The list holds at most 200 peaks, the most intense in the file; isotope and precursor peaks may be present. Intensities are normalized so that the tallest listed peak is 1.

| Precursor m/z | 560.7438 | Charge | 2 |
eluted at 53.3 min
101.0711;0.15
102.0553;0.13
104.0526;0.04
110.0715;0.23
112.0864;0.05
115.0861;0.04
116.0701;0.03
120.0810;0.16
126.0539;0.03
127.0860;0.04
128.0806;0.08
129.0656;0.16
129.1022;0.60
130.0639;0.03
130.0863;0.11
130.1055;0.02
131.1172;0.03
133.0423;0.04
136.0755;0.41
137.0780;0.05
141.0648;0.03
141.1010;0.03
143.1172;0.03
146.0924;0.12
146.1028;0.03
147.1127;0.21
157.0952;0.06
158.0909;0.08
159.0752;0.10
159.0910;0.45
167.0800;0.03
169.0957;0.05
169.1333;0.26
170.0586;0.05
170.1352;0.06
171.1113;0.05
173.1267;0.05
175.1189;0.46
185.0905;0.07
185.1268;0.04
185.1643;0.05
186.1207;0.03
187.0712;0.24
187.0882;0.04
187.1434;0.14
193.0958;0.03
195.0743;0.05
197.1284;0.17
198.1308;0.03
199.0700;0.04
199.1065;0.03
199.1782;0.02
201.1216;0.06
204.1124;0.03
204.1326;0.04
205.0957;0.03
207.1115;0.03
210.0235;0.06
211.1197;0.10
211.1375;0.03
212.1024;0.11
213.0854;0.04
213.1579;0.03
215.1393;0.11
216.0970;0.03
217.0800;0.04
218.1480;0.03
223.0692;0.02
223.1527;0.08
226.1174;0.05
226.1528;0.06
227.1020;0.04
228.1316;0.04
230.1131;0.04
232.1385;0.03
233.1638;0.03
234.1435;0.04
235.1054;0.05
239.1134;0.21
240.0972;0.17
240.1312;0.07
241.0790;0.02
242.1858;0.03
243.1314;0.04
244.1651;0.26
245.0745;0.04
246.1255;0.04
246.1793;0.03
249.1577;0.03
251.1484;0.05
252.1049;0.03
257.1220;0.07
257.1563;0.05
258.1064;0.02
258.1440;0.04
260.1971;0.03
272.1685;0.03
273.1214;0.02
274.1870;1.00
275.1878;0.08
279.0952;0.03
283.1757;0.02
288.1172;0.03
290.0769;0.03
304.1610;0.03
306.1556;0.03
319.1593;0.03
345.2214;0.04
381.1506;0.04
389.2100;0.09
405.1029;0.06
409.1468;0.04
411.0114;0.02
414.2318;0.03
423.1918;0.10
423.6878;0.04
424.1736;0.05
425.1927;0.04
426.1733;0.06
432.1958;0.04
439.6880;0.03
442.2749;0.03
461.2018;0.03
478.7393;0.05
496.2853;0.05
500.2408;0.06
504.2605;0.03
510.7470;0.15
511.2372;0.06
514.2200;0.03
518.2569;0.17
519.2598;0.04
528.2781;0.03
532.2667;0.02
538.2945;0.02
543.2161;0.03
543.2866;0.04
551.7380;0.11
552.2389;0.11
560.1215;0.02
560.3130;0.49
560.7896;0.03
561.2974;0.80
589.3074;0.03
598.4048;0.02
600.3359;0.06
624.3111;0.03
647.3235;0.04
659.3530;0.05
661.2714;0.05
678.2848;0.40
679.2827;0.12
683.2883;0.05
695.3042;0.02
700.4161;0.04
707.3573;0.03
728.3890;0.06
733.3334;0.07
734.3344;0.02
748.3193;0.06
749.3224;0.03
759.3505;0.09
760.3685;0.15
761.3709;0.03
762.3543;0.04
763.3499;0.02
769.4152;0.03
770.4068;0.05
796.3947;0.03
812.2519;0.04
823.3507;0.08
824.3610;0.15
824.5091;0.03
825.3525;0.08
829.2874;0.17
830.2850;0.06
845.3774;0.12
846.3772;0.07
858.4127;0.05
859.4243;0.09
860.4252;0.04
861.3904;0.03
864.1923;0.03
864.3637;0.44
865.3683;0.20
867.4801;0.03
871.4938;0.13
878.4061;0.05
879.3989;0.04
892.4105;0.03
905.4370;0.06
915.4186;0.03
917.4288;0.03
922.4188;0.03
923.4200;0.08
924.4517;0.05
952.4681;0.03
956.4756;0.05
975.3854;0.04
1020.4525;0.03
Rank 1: QQWC(cam)EDVR
How sure: high, 99%
Modified residues: carbamidomethylation on C4
Elemental formula: C46H69N15O16S
Monoisotopic mass: 1119.4767 Da
Precursor error: -3.3 ppm
Matched intensity: 32%
Backbone bonds with an ion: 6 of 7
Protein: 26S proteasome non-ATPase regulatory subunit 13 (DPMN_040898, A0A9D4CXK3)
Residues: 356-363
Termini: one end was not made by the enzyme
Residues whose order the peaks leave open: none
Assignments:
mz,ion
274.1870,y2
175.1189,y1
159.0910,immonium W
864.3637,y6
678.2848,y5
239.1134,b2-H2O
865.3683,y6 M+1
240.0972,b2-NH3
829.2874,b6-H2O
518.2569,y4
101.0711,a1
102.0553,immonium E
679.2827,y5 M+1
552.2389,prec-NH3 2+
551.7380,prec-H2O 2+
389.2100,y3
158.0909,y1-NH3
275.1878,y2 M+1
257.1220,b2
830.2850,b6-H2O M+1
426.1733,b3-NH3
500.2408,y4-H2O
405.1029,internal C(cam)ED
424.1736,y6-NH3 2+
661.2714,y5-NH3
257.1563,y2-NH3
112.0864,immonium R-NH3
133.0423,immonium C(cam)
975.3854,y7-NH3
425.1927,b3-H2O
423.6878,y6-H2O 2+
519.2598,y4 M+1

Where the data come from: The sample under study is from Dreissena rostriformis bugensis. Sample details: material: digestive gland. The protease here was trypsin. Acquired on Q Exactive HF-X.